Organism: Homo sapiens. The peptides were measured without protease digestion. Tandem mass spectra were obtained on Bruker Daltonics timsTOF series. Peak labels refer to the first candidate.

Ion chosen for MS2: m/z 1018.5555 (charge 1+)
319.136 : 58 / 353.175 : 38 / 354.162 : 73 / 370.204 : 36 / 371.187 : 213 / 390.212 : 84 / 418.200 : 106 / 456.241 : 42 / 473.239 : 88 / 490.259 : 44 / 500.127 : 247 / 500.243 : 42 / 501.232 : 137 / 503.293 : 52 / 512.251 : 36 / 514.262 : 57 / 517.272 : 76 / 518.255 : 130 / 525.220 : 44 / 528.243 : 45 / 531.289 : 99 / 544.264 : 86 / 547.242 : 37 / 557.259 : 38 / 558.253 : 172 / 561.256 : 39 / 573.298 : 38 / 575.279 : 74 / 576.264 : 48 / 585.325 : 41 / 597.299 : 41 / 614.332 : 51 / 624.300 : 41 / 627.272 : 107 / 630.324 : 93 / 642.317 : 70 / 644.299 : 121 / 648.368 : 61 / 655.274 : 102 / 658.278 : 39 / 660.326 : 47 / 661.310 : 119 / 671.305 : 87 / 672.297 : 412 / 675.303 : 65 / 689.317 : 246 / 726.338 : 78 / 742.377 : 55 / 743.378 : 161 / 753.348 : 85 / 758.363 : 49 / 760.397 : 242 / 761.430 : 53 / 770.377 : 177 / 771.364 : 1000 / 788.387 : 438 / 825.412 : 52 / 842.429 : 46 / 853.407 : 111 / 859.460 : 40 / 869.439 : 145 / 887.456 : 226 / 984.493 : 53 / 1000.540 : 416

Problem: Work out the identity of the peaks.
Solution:
ion	m/z
y6	648.368
b3	371.187
b4	518.255
b5	575.279
b6	689.317
b7	788.387
b8	887.456
b4-H2O	500.243
b4-NH3	501.232
b5-H2O	557.259
b5-NH3	558.253
b6-H2O	671.305
b6-NH3	672.297
b7-H2O	770.377
b7-NH3	771.364
b8-H2O	869.439
a4	490.259
a7	760.397
a8	859.460
precursor-H2O	1000.540
int(FGN)	319.136
int(GNVV)	370.204
int(FGNV)	418.200

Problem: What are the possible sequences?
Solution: QELFGNVVL
Confidence: firm

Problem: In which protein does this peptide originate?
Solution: RalA-binding protein 1 (RALBP1, Q15311), residues 365 to 373.

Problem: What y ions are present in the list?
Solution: y6.

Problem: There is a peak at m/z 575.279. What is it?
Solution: m/z 575.279: b5, the first 5 residues (QELFG), charge 1+.